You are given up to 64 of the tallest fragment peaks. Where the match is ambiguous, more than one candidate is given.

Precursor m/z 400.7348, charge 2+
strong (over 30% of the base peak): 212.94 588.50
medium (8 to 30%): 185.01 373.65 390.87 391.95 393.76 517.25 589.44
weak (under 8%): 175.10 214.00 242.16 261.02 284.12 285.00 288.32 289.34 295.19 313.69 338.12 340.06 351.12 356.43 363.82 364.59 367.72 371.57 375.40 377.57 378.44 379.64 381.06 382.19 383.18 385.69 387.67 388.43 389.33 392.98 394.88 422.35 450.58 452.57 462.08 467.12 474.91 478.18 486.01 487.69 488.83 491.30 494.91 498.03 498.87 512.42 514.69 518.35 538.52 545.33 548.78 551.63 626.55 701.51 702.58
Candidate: VLADLNR
Confidence: 0.90
Alternative assignments: none
Mods: none; Chemical formula: C34H61N11O11; Calculated mass: 799.4552 Da; Explained intensity: 59%; Bonds covered: 5 of 6; From protein: protein-serine/threonine phosphatase (Tb05.30H13.1000, Q57V97); Protein positions: 62-68
Interpreted peaks: 588.50 y5 | 212.94 b2 | 589.44 y5 iso1 | 391.95 parent-H2O++ | 185.01 a2 | 517.25 y4 | 175.10 y1 | 512.42 b5 | 518.35 y4 iso1 | 701.51 y6 | 284.12 b3 | 289.34 y2

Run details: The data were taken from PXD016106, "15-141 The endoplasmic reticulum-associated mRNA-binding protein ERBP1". Sampled organism(s): Trypanosoma brucei. Experimental condition: material: bloodstream-form cells, affinity-purified protein complexes; extract: tandem affinity purification eluate. The protein sample was treated with trypsin for digestion. The measurements used LTQ Orbitrap as the mass spectrometer and CID for fragmentation. Fragment m/z values are accurate only to about 0.5.